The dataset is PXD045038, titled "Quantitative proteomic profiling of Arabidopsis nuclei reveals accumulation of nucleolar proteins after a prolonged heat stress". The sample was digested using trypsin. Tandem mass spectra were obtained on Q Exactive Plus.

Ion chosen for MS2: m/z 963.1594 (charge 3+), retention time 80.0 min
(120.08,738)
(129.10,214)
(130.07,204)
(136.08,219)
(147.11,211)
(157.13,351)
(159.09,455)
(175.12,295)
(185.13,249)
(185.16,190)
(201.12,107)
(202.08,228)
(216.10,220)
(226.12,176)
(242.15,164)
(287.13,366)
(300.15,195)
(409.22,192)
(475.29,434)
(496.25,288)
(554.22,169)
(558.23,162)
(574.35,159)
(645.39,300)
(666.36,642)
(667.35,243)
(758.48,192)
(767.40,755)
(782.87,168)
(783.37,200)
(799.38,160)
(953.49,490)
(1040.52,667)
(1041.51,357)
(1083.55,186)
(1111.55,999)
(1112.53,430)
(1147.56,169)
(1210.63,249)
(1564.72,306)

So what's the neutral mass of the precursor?
Take the m/z, subtract 1.00728, multiply what remains by 3, and you get 2886.456 Da.

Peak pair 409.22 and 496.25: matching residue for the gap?
The residue matching the gap of 87.03 is serine (S), residue mass 87.03.

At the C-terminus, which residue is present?
Arginine (R)

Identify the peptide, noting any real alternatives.
ALDEELQVIHETGELVASWTGLSFSR (0.99)

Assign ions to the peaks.
y10	1111.55
y7	767.40
immonium F	120.08
y9	1040.52
y6	666.36
y8	953.49
immonium W	159.09
a2	157.13
b14	1564.72
y1	175.12
y4	496.25
y11	1210.63
b2	185.13
b14(2+) iso1	783.37
b3	300.15
y3	409.22
b14(2+)	782.87
LQ internal	242.15
b5	558.23
b7	799.38
LS internal	201.12

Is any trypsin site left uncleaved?
Missed cleavages: none.

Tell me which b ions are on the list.
b2, b3, b5, b7 and b14.